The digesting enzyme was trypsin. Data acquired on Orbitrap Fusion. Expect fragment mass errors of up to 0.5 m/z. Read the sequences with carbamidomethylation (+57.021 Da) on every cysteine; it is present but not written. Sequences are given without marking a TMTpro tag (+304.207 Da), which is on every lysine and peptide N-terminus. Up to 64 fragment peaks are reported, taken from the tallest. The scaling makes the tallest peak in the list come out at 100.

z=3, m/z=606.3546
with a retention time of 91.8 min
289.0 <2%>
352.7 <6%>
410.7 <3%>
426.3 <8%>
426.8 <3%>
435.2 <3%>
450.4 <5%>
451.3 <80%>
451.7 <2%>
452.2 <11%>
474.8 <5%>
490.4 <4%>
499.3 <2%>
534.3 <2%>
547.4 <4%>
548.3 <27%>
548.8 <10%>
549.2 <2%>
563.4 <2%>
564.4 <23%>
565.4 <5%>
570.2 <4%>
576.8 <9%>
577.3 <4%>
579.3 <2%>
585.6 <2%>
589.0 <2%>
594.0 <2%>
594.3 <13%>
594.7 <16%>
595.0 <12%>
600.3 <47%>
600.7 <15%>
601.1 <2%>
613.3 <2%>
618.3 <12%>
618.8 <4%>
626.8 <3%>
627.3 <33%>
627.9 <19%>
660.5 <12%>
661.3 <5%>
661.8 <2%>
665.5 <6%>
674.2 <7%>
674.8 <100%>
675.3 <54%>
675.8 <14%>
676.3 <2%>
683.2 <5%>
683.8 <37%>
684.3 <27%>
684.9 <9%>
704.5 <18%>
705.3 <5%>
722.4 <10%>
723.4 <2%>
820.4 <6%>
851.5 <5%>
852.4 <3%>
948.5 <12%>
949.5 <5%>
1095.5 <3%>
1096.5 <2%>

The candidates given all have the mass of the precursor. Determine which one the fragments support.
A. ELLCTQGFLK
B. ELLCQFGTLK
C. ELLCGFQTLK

Best fit: B

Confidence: very strong
Marked peaks:
y1: 451.3
y2: 564.4
y3: 665.5
y4: 722.4
y5 2+: 435.2
b3: 660.5
b4: 820.4
b5: 948.5
b5 2+: 474.8
b6: 1095.5
b6 2+: 548.3
b7 2+: 576.8
b8 2+: 627.3
b9 2+: 683.8
y4-H2O: 704.5
y5-H2O: 851.5
y5-H2O 2+: 426.3
b8-H2O 2+: 618.3
b9-H2O 2+: 674.8
prec-H2O 3+: 600.3
y2 iso1: 565.4
b3 iso1: 661.3
y4-H2O iso1: 705.3
y4 iso1: 723.4
b5 iso1: 949.5
b6 iso1: 1096.5